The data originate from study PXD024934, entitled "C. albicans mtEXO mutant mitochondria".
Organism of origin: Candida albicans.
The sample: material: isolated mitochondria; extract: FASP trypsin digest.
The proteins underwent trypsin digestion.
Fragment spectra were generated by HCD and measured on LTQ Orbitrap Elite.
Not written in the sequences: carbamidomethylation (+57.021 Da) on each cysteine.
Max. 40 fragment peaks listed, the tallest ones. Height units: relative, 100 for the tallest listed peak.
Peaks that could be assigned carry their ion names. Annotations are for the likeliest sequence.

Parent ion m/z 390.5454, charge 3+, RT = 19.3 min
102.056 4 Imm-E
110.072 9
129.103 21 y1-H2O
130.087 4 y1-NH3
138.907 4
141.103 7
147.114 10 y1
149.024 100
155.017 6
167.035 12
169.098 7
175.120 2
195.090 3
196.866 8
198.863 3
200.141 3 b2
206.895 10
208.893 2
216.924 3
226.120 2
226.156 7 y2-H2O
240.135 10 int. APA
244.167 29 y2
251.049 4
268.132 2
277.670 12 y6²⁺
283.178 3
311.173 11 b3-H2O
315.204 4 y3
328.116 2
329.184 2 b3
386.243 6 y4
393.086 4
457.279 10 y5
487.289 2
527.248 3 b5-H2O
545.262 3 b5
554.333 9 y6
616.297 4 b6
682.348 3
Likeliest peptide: AKEESAPAAAPK (confidence 99%)
Modified residues: none
Elemental formula: C50H84N14O18
Backbone bonds with an ion: 9 of 11
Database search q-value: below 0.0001
Source protein: dihydrolipoyllysine-residue succinyltransferase (KGD2, A0A1D8PTH3)
Order not fixed by the main ion series: A1-K2, E4-S5